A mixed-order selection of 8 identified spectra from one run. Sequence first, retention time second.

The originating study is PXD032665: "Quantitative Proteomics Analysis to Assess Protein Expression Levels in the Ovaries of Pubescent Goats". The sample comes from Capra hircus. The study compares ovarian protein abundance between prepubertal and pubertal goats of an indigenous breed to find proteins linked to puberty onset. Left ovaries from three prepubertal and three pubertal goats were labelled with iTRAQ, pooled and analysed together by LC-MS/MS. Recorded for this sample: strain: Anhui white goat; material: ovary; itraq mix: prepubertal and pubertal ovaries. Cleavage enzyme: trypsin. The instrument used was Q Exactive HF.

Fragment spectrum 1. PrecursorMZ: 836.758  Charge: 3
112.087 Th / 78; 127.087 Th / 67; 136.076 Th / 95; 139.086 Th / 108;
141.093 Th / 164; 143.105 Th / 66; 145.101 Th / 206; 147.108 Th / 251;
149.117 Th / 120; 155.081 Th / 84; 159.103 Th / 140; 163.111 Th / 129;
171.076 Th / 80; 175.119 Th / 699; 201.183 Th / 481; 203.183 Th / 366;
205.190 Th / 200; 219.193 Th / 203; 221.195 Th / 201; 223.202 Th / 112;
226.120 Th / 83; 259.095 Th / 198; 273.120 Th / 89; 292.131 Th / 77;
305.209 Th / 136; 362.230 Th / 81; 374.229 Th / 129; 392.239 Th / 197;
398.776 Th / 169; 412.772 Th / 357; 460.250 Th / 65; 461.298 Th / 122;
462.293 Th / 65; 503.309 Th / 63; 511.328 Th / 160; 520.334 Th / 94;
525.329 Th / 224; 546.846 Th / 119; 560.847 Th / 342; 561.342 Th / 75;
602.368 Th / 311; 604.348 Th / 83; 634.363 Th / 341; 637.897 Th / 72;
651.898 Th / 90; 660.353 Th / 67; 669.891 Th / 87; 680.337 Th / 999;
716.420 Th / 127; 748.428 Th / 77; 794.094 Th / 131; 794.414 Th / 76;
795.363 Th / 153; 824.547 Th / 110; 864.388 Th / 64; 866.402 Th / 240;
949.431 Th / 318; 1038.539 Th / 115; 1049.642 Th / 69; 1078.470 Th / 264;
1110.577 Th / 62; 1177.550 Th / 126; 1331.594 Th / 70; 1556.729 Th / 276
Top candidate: [iTRAQ8plex]-SK[iTRAQ8plex]PGAAM[Oxidation]VEM[Oxidation]ADGYAVDR, probability 99%
Ion assignments:
112.087 Th / 78 <immonium R-NH3>; 127.087 Th / 67 <?>; 136.076 Th / 95 <immonium Y>; 139.086 Th / 108 <?>;
141.093 Th / 164 <?>; 143.105 Th / 66 <?>; 145.101 Th / 206 <?>; 147.108 Th / 251 <?>;
149.117 Th / 120 <?>; 155.081 Th / 84 <?>; 159.103 Th / 140 <?>; 163.111 Th / 129 <?>;
171.076 Th / 80 <?>; 175.119 Th / 699 <y1>; 201.183 Th / 481 <?>; 203.183 Th / 366 <?>;
205.190 Th / 200 <?>; 219.193 Th / 203 <?>; 221.195 Th / 201 <?>; 223.202 Th / 112 <?>;
226.120 Th / 83 <internal PGA>; 259.095 Th / 198 <?>; 273.120 Th / 89 <y2-NH3>; 292.131 Th / 77 <?>;
305.209 Th / 136 <?>; 362.230 Th / 81 <?>; 374.229 Th / 129 <?>; 392.239 Th / 197 <b1>;
398.776 Th / 169 <?>; 412.772 Th / 357 <b2(2+)>; 460.250 Th / 65 <y4>; 461.298 Th / 122 <b3(2+)>;
462.293 Th / 65 <?>; 503.309 Th / 63 <?>; 511.328 Th / 160 <?>; 520.334 Th / 94 <?>;
525.329 Th / 224 <b5(2+)>; 546.846 Th / 119 <?>; 560.847 Th / 342 <b6(2+)>; 561.342 Th / 75 <?>;
602.368 Th / 311 <?>; 604.348 Th / 83 <?>; 634.363 Th / 341 <b7(2+)>; 637.897 Th / 72 <?>;
651.898 Th / 90 <?>; 660.353 Th / 67 <?>; 669.891 Th / 87 <?>; 680.337 Th / 999 <y6>;
716.420 Th / 127 <?>; 748.428 Th / 77 <b9(2+)>; 794.094 Th / 131 <?>; 794.414 Th / 76 <?>;
795.363 Th / 153 <y7>; 824.547 Th / 110 <b2>; 864.388 Th / 64 <?>; 866.402 Th / 240 <y8>;
949.431 Th / 318 <y9-CH4SO>; 1038.539 Th / 115 <?>; 1049.642 Th / 69 <b5>; 1078.470 Th / 264 <y10-CH4SO>;
1110.577 Th / 62 <?>; 1177.550 Th / 126 <y11-CH4SO>; 1331.594 Th / 70 <?>; 1556.729 Th / 276 <?>
tR = 30.4 min

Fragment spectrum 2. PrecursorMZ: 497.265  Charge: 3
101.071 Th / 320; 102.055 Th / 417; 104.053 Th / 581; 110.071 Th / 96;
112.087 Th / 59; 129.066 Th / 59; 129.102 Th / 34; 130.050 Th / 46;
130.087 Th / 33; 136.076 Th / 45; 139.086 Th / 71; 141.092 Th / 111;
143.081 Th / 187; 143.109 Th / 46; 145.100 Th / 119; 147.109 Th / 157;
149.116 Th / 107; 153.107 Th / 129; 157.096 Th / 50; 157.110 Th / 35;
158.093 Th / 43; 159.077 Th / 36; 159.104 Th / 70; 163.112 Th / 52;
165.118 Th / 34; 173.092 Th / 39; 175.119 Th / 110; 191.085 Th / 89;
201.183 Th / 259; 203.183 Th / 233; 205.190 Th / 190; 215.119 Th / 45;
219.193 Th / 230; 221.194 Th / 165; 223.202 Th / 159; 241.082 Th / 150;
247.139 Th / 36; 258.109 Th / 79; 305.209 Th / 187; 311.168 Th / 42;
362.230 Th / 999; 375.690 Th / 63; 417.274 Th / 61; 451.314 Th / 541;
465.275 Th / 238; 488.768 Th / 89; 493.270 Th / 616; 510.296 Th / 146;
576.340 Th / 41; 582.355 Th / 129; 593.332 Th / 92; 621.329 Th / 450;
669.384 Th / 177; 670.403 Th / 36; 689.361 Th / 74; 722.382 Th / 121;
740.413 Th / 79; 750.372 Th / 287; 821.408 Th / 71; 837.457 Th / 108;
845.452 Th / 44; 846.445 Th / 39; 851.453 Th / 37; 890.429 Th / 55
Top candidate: [iTRAQ8plex]-GMQEASMK[iTRAQ8plex], probability 99%
Ion assignments:
101.071 Th / 320 <immonium Q>; 102.055 Th / 417 <immonium E>; 104.053 Th / 581 <immonium M>; 110.071 Th / 96 <?>;
112.087 Th / 59 <?>; 129.066 Th / 59 <?>; 129.102 Th / 34 <?>; 130.050 Th / 46 <?>;
130.087 Th / 33 <?>; 136.076 Th / 45 <?>; 139.086 Th / 71 <?>; 141.092 Th / 111 <?>;
143.081 Th / 187 <?>; 143.109 Th / 46 <?>; 145.100 Th / 119 <?>; 147.109 Th / 157 <?>;
149.116 Th / 107 <?>; 153.107 Th / 129 <?>; 157.096 Th / 50 <?>; 157.110 Th / 35 <?>;
158.093 Th / 43 <?>; 159.077 Th / 36 <internal AS>; 159.104 Th / 70 <?>; 163.112 Th / 52 <?>;
165.118 Th / 34 <?>; 173.092 Th / 39 <?>; 175.119 Th / 110 <?>; 191.085 Th / 89 <?>;
201.183 Th / 259 <?>; 203.183 Th / 233 <?>; 205.190 Th / 190 <?>; 215.119 Th / 45 <?>;
219.193 Th / 230 <?>; 221.194 Th / 165 <?>; 223.202 Th / 159 <?>; 241.082 Th / 150 <?>;
247.139 Th / 36 <?>; 258.109 Th / 79 <?>; 305.209 Th / 187 <tag ion>; 311.168 Th / 42 <?>;
362.230 Th / 999 <b1>; 375.690 Th / 63 <?>; 417.274 Th / 61 <?>; 451.314 Th / 541 <y1>;
465.275 Th / 238 <a2>; 488.768 Th / 89 <?>; 493.270 Th / 616 <b2>; 510.296 Th / 146 <?>;
576.340 Th / 41 <?>; 582.355 Th / 129 <y2>; 593.332 Th / 92 <a3>; 621.329 Th / 450 <b3>;
669.384 Th / 177 <y3>; 670.403 Th / 36 <?>; 689.361 Th / 74 <?>; 722.382 Th / 121 <?>;
740.413 Th / 79 <y4>; 750.372 Th / 287 <b4>; 821.408 Th / 71 <b5>; 837.457 Th / 108 <?>;
845.452 Th / 44 <?>; 846.445 Th / 39 <?>; 851.453 Th / 37 <y5-H2O>; 890.429 Th / 55 <b6-H2O>
tR = 26.6 min

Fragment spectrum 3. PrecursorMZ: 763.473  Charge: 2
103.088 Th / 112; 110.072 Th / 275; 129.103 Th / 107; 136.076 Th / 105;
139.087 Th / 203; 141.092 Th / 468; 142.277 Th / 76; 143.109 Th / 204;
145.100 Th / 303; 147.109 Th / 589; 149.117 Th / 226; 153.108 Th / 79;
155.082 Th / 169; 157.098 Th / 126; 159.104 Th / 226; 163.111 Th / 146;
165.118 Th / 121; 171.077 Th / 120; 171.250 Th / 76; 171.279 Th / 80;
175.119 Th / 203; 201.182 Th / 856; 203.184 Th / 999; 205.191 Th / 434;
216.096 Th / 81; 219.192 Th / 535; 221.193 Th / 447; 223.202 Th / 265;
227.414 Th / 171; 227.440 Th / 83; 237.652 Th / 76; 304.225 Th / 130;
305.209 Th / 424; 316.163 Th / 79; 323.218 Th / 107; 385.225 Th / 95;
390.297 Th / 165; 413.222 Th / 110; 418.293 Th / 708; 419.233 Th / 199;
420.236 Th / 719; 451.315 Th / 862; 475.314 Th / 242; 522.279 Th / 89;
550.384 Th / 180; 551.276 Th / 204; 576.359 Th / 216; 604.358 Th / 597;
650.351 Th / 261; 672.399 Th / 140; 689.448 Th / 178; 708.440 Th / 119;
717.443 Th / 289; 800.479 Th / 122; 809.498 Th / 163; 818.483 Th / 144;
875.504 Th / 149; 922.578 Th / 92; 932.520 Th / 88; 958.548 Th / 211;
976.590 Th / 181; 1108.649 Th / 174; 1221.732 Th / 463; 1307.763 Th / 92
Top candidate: [iTRAQ8plex]-LGEITGTVK[iTRAQ8plex], probability 99%
Ion assignments:
103.088 Th / 112 <?>; 110.072 Th / 275 <?>; 129.103 Th / 107 <?>; 136.076 Th / 105 <?>;
139.087 Th / 203 <?>; 141.092 Th / 468 <?>; 142.277 Th / 76 <?>; 143.109 Th / 204 <?>;
145.100 Th / 303 <?>; 147.109 Th / 589 <?>; 149.117 Th / 226 <?>; 153.108 Th / 79 <?>;
155.082 Th / 169 <?>; 157.098 Th / 126 <?>; 159.104 Th / 226 <?>; 163.111 Th / 146 <?>;
165.118 Th / 121 <?>; 171.077 Th / 120 <?>; 171.250 Th / 76 <?>; 171.279 Th / 80 <?>;
175.119 Th / 203 <?>; 201.182 Th / 856 <?>; 203.184 Th / 999 <?>; 205.191 Th / 434 <?>;
216.096 Th / 81 <?>; 219.192 Th / 535 <?>; 221.193 Th / 447 <?>; 223.202 Th / 265 <?>;
227.414 Th / 171 <?>; 227.440 Th / 83 <?>; 237.652 Th / 76 <?>; 304.225 Th / 130 <?>;
305.209 Th / 424 <tag ion>; 316.163 Th / 79 <?>; 323.218 Th / 107 <?>; 385.225 Th / 95 <?>;
390.297 Th / 165 <a1>; 413.222 Th / 110 <?>; 418.293 Th / 708 <b1>; 419.233 Th / 199 <?>;
420.236 Th / 719 <?>; 451.315 Th / 862 <y1>; 475.314 Th / 242 <b2>; 522.279 Th / 89 <?>;
550.384 Th / 180 <y2>; 551.276 Th / 204 <?>; 576.359 Th / 216 <a3>; 604.358 Th / 597 <b3>;
650.351 Th / 261 <?>; 672.399 Th / 140 <?>; 689.448 Th / 178 <a4>; 708.440 Th / 119 <y4>;
717.443 Th / 289 <b4>; 800.479 Th / 122 <b5-H2O>; 809.498 Th / 163 <y5>; 818.483 Th / 144 <b5>;
875.504 Th / 149 <b6>; 922.578 Th / 92 <y6>; 932.520 Th / 88 <?>; 958.548 Th / 211 <b7-H2O>;
976.590 Th / 181 <?>; 1108.649 Th / 174 <y8>; 1221.732 Th / 463 <?>; 1307.763 Th / 92 <?>
tR = 42.1 min

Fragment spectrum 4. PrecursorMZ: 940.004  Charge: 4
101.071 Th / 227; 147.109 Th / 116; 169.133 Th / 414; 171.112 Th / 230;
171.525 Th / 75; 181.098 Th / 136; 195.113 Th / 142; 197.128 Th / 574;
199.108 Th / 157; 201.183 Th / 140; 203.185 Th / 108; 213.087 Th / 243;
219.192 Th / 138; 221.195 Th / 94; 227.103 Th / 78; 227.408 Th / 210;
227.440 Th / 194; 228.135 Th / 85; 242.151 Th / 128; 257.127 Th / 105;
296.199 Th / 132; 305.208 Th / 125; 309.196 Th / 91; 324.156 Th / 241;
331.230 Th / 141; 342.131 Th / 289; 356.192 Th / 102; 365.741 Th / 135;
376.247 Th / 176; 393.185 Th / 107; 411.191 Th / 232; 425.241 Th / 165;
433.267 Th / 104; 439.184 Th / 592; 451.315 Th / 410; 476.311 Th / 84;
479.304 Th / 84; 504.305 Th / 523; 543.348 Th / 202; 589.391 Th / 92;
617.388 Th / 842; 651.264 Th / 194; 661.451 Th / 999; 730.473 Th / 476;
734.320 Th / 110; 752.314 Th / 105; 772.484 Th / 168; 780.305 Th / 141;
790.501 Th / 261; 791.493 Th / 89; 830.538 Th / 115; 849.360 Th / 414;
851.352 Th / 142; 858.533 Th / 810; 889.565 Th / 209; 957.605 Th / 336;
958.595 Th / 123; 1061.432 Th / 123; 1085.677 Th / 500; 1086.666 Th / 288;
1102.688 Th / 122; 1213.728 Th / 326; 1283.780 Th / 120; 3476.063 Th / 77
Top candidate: [iTRAQ8plex]-AGALLQVQQPPESPPEDPDEAPTPVVEPLK[iTRAQ8plex], probability 99%
Ion assignments:
101.071 Th / 227 <immonium Q>; 147.109 Th / 116 <?>; 169.133 Th / 414 <internal PV-CO>; 171.112 Th / 230 <internal PT-CO>;
171.525 Th / 75 <?>; 181.098 Th / 136 <internal PT-H2O>; 195.113 Th / 142 <internal PP>; 197.128 Th / 574 <internal PV>;
199.108 Th / 157 <internal PT>; 201.183 Th / 140 <?>; 203.185 Th / 108 <?>; 213.087 Th / 243 <internal DP>;
219.192 Th / 138 <?>; 221.195 Th / 94 <?>; 227.103 Th / 78 <internal PE>; 227.408 Th / 210 <?>;
227.440 Th / 194 <?>; 228.135 Th / 85 <internal QV>; 242.151 Th / 128 <internal LQ>; 257.127 Th / 105 <?>;
296.199 Th / 132 <?>; 305.208 Th / 125 <?>; 309.196 Th / 91 <?>; 324.156 Th / 241 <internal PPE>;
331.230 Th / 141 <y3(2+)>; 342.131 Th / 289 <?>; 356.192 Th / 102 <internal QVQ>; 365.741 Th / 135 <?>;
376.247 Th / 176 <b1>; 393.185 Th / 107 <?>; 411.191 Th / 232 <?>; 425.241 Th / 165 <?>;
433.267 Th / 104 <b2>; 439.184 Th / 592 <internal PPED>; 451.315 Th / 410 <y1>; 476.311 Th / 84 <a3>;
479.304 Th / 84 <?>; 504.305 Th / 523 <b3>; 543.348 Th / 202 <y7(2+)>; 589.391 Th / 92 <a4>;
617.388 Th / 842 <b4>; 651.264 Th / 194 <internal PPEDPD>; 661.451 Th / 999 <y3>; 730.473 Th / 476 <b5>;
734.320 Th / 110 <?>; 752.314 Th / 105 <?>; 772.484 Th / 168 <y4-H2O>; 780.305 Th / 141 <?>;
790.501 Th / 261 <y4>; 791.493 Th / 89 <?>; 830.538 Th / 115 <a6>; 849.360 Th / 414 <?>;
851.352 Th / 142 <?>; 858.533 Th / 810 <b6>; 889.565 Th / 209 <y5>; 957.605 Th / 336 <b7>;
958.595 Th / 123 <?>; 1061.432 Th / 123 <?>; 1085.677 Th / 500 <b8>; 1086.666 Th / 288 <?>;
1102.688 Th / 122 <?>; 1213.728 Th / 326 <b9>; 1283.780 Th / 120 <y9>; 3476.063 Th / 77 <?>
tR = 51.7 min

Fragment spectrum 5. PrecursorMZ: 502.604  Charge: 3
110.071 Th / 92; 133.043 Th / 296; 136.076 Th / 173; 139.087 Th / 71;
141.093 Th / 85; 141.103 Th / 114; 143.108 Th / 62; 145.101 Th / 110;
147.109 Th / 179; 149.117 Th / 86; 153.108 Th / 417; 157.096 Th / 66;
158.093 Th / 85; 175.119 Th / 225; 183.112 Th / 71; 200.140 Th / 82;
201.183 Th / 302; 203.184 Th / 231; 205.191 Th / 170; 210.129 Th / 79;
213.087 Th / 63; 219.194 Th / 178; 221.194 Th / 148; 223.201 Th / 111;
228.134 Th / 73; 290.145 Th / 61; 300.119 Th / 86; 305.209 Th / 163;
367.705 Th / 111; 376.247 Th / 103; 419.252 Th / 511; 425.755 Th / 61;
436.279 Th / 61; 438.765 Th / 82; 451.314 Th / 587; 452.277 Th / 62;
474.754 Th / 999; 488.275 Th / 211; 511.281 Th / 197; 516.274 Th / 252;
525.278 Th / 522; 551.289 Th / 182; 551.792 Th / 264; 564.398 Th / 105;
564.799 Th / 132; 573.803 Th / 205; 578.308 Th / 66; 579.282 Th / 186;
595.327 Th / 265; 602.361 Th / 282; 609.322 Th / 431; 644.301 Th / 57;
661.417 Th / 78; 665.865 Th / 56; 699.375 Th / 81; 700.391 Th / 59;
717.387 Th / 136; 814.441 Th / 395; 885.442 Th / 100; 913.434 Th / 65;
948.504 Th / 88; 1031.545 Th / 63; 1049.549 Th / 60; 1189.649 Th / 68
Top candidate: [iTRAQ8plex]-NC[Carbamidomethyl]LPDSVQIR, probability 99%
Ion assignments:
110.071 Th / 92 <?>; 133.043 Th / 296 <immonium C(cam)>; 136.076 Th / 173 <?>; 139.087 Th / 71 <?>;
141.093 Th / 85 <?>; 141.103 Th / 114 <?>; 143.108 Th / 62 <?>; 145.101 Th / 110 <?>;
147.109 Th / 179 <?>; 149.117 Th / 86 <?>; 153.108 Th / 417 <?>; 157.096 Th / 66 <?>;
158.093 Th / 85 <y1-NH3>; 175.119 Th / 225 <y1>; 183.112 Th / 71 <?>; 200.140 Th / 82 <?>;
201.183 Th / 302 <?>; 203.184 Th / 231 <?>; 205.191 Th / 170 <?>; 210.129 Th / 79 <?>;
213.087 Th / 63 <?>; 219.194 Th / 178 <?>; 221.194 Th / 148 <?>; 223.201 Th / 111 <?>;
228.134 Th / 73 <?>; 290.145 Th / 61 <?>; 300.119 Th / 86 <?>; 305.209 Th / 163 <?>;
367.705 Th / 111 <?>; 376.247 Th / 103 <?>; 419.252 Th / 511 <b1>; 425.755 Th / 61 <?>;
436.279 Th / 61 <?>; 438.765 Th / 82 <?>; 451.314 Th / 587 <?>; 452.277 Th / 62 <?>;
474.754 Th / 999 <?>; 488.275 Th / 211 <?>; 511.281 Th / 197 <?>; 516.274 Th / 252 <?>;
525.278 Th / 522 <?>; 551.289 Th / 182 <a2>; 551.792 Th / 264 <?>; 564.398 Th / 105 <?>;
564.799 Th / 132 <?>; 573.803 Th / 205 <?>; 578.308 Th / 66 <?>; 579.282 Th / 186 <b2>;
595.327 Th / 265 <?>; 602.361 Th / 282 <y5>; 609.322 Th / 431 <?>; 644.301 Th / 57 <?>;
661.417 Th / 78 <?>; 665.865 Th / 56 <?>; 699.375 Th / 81 <y6-H2O>; 700.391 Th / 59 <?>;
717.387 Th / 136 <y6>; 814.441 Th / 395 <y7>; 885.442 Th / 100 <?>; 913.434 Th / 65 <?>;
948.504 Th / 88 <?>; 1031.545 Th / 63 <?>; 1049.549 Th / 60 <?>; 1189.649 Th / 68 <?>
tR = 35.2 min

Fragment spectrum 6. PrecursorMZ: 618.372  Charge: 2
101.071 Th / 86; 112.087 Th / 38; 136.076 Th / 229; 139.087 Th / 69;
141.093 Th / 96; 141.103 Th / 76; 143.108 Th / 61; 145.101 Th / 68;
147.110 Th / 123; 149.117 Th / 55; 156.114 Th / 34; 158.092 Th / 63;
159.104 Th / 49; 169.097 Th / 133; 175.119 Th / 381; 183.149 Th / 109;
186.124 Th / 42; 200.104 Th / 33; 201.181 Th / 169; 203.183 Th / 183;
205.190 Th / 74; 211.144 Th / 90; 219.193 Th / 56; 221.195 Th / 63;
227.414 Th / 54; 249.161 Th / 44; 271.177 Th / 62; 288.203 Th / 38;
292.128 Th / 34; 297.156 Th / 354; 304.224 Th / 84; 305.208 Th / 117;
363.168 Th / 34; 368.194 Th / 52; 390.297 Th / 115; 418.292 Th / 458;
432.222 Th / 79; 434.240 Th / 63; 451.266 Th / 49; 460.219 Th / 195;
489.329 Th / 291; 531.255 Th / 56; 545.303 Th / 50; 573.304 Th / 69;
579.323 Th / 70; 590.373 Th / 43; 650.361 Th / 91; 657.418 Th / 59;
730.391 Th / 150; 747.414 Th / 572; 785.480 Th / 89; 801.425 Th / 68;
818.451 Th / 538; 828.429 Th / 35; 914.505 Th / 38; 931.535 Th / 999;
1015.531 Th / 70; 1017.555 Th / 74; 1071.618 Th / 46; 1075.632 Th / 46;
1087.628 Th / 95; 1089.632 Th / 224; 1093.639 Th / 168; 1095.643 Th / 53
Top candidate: [iTRAQ8plex]-LAPAQYIR, probability 99%
Ion assignments:
101.071 Th / 86 <immonium Q>; 112.087 Th / 38 <immonium R-NH3>; 136.076 Th / 229 <immonium Y>; 139.087 Th / 69 <?>;
141.093 Th / 96 <?>; 141.103 Th / 76 <internal AP-CO>; 143.108 Th / 61 <?>; 145.101 Th / 68 <?>;
147.110 Th / 123 <?>; 149.117 Th / 55 <?>; 156.114 Th / 34 <?>; 158.092 Th / 63 <y1-NH3>;
159.104 Th / 49 <?>; 169.097 Th / 133 <internal AP>; 175.119 Th / 381 <y1>; 183.149 Th / 109 <?>;
186.124 Th / 42 <?>; 200.104 Th / 33 <internal AQ>; 201.181 Th / 169 <?>; 203.183 Th / 183 <?>;
205.190 Th / 74 <?>; 211.144 Th / 90 <?>; 219.193 Th / 56 <?>; 221.195 Th / 63 <?>;
227.414 Th / 54 <?>; 249.161 Th / 44 <?>; 271.177 Th / 62 <y2-NH3>; 288.203 Th / 38 <y2>;
292.128 Th / 34 <internal QY>; 297.156 Th / 354 <internal PAQ>; 304.224 Th / 84 <?>; 305.208 Th / 117 <?>;
363.168 Th / 34 <internal AQY>; 368.194 Th / 52 <internal APAQ>; 390.297 Th / 115 <a1>; 418.292 Th / 458 <b1>;
432.222 Th / 79 <?>; 434.240 Th / 63 <y3-NH3>; 451.266 Th / 49 <y3>; 460.219 Th / 195 <internal PAQY>;
489.329 Th / 291 <b2>; 531.255 Th / 56 <?>; 545.303 Th / 50 <?>; 573.304 Th / 69 <internal PAQYI>;
579.323 Th / 70 <y4>; 590.373 Th / 43 <?>; 650.361 Th / 91 <y5>; 657.418 Th / 59 <b4>;
730.391 Th / 150 <y6-NH3>; 747.414 Th / 572 <y6>; 785.480 Th / 89 <b5>; 801.425 Th / 68 <y7-NH3>;
818.451 Th / 538 <y7>; 828.429 Th / 35 <?>; 914.505 Th / 38 <?>; 931.535 Th / 999 <?>;
1015.531 Th / 70 <?>; 1017.555 Th / 74 <?>; 1071.618 Th / 46 <?>; 1075.632 Th / 46 <?>;
1087.628 Th / 95 <?>; 1089.632 Th / 224 <?>; 1093.639 Th / 168 <?>; 1095.643 Th / 53 <?>
tR = 38.7 min

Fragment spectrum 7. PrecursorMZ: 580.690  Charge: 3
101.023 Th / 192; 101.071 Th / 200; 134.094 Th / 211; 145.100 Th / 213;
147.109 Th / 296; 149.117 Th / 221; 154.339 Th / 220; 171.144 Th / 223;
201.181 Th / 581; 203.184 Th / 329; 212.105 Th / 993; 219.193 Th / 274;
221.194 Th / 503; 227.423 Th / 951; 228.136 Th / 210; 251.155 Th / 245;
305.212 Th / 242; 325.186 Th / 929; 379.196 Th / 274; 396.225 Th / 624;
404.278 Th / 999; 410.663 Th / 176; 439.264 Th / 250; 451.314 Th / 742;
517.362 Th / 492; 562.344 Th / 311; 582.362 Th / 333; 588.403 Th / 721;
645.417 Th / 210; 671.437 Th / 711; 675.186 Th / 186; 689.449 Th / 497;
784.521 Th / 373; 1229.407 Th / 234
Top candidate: [iTRAQ8plex]-VLATLVQEMK[iTRAQ8plex], probability 99%
Ion assignments:
101.023 Th / 192 <?>; 101.071 Th / 200 <immonium Q>; 134.094 Th / 211 <?>; 145.100 Th / 213 <?>;
147.109 Th / 296 <?>; 149.117 Th / 221 <?>; 154.339 Th / 220 <?>; 171.144 Th / 223 <?>;
201.181 Th / 581 <?>; 203.184 Th / 329 <?>; 212.105 Th / 993 <?>; 219.193 Th / 274 <?>;
221.194 Th / 503 <?>; 227.423 Th / 951 <?>; 228.136 Th / 210 <?>; 251.155 Th / 245 <?>;
305.212 Th / 242 <tag ion>; 325.186 Th / 929 <?>; 379.196 Th / 274 <?>; 396.225 Th / 624 <?>;
404.278 Th / 999 <b1>; 410.663 Th / 176 <?>; 439.264 Th / 250 <?>; 451.314 Th / 742 <y1>;
517.362 Th / 492 <b2>; 562.344 Th / 311 <?>; 582.362 Th / 333 <y2>; 588.403 Th / 721 <b3>;
645.417 Th / 210 <?>; 671.437 Th / 711 <b4-H2O>; 675.186 Th / 186 <?>; 689.449 Th / 497 <b4>;
784.521 Th / 373 <b5-H2O>; 1229.407 Th / 234 <?>
tR = 57.8 min

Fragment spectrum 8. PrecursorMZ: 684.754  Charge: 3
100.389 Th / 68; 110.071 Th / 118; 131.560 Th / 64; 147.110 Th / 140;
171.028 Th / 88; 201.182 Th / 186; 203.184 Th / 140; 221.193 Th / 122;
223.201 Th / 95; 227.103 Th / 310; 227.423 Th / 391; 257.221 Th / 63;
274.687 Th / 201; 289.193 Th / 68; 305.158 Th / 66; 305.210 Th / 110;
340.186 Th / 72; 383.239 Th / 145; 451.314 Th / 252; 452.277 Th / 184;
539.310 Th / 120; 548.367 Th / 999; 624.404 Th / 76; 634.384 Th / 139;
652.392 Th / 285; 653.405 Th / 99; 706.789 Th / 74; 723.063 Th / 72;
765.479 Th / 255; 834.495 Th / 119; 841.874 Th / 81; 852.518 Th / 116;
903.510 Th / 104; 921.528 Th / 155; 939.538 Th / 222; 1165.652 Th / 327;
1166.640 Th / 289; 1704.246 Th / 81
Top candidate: [iTRAQ8plex]-FSLISSPEILIPK[iTRAQ8plex], probability 99%
Ion assignments:
100.389 Th / 68 <?>; 110.071 Th / 118 <?>; 131.560 Th / 64 <?>; 147.110 Th / 140 <?>;
171.028 Th / 88 <?>; 201.182 Th / 186 <?>; 203.184 Th / 140 <?>; 221.193 Th / 122 <?>;
223.201 Th / 95 <?>; 227.103 Th / 310 <internal PE>; 227.423 Th / 391 <?>; 257.221 Th / 63 <?>;
274.687 Th / 201 <y2(2+)>; 289.193 Th / 68 <?>; 305.158 Th / 66 <?>; 305.210 Th / 110 <tag ion>;
340.186 Th / 72 <internal PEI>; 383.239 Th / 145 <?>; 451.314 Th / 252 <y1>; 452.277 Th / 184 <b1>;
539.310 Th / 120 <b2>; 548.367 Th / 999 <y2>; 624.404 Th / 76 <a3>; 634.384 Th / 139 <b3-H2O>;
652.392 Th / 285 <b3>; 653.405 Th / 99 <?>; 706.789 Th / 74 <?>; 723.063 Th / 72 <?>;
765.479 Th / 255 <b4>; 834.495 Th / 119 <b5-H2O>; 841.874 Th / 81 <?>; 852.518 Th / 116 <b5>;
903.510 Th / 104 <?>; 921.528 Th / 155 <b6-H2O>; 939.538 Th / 222 <b6>; 1165.652 Th / 327 <?>;
1166.640 Th / 289 <?>; 1704.246 Th / 81 <?>
tR = 57.7 min